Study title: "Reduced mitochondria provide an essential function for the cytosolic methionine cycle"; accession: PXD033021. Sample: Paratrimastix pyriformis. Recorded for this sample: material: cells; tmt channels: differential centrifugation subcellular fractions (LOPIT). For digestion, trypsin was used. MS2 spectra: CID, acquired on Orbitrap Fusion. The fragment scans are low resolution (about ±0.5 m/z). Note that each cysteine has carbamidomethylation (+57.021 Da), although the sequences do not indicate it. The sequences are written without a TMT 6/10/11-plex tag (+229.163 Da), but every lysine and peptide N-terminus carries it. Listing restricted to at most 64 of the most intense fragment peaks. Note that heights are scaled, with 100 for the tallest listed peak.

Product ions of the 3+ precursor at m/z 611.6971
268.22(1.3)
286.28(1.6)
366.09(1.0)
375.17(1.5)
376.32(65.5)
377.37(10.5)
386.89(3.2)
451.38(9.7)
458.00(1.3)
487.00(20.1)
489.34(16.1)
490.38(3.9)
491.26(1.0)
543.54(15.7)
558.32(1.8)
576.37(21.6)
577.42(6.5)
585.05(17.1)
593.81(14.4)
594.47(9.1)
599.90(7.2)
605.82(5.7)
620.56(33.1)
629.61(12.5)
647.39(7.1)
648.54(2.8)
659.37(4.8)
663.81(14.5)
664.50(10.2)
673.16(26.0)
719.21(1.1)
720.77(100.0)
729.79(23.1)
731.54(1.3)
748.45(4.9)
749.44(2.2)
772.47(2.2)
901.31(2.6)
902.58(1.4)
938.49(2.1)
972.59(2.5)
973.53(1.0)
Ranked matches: {"AESAALEALTASIK": "very strong"}
PTMs: only the fixed ones; Precursor error: +1.9 ppm; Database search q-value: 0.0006; Stretches of unproven order: A1-A5
Interpreted peaks: 376.32 (y1 +K) | 489.34 (y2 +I) | 576.37 (y3 +S) | 647.39 (y4 +A) | 748.45 (y5 +T) | 659.37 (b5) | 772.47 (b6 +L) | 451.38 (b7(2+) +E) | 972.59 (b8 +A) | 487.00 (b8(2+)) | 543.54 (b9(2+) +L) | 593.81 (b10(2+) +T) | 629.61 (b11(2+) +A) | 673.16 (b12(2+) +S) | 729.79 (b13(2+) +I) | 585.05 (b10-H2O(2+)) | 620.56 (b11-H2O(2+)) | 663.81 (b12-H2O(2+)) | 720.77 (b13-H2O(2+)) | 605.82 (prec-H2O(3+)) | 377.37 (y1 M+1) | 490.38 (y2 M+1) | 577.42 (y3 M+1) | 648.54 (y4 M+1) | 749.44 (y5 M+1) | 973.53 (b8 M+1)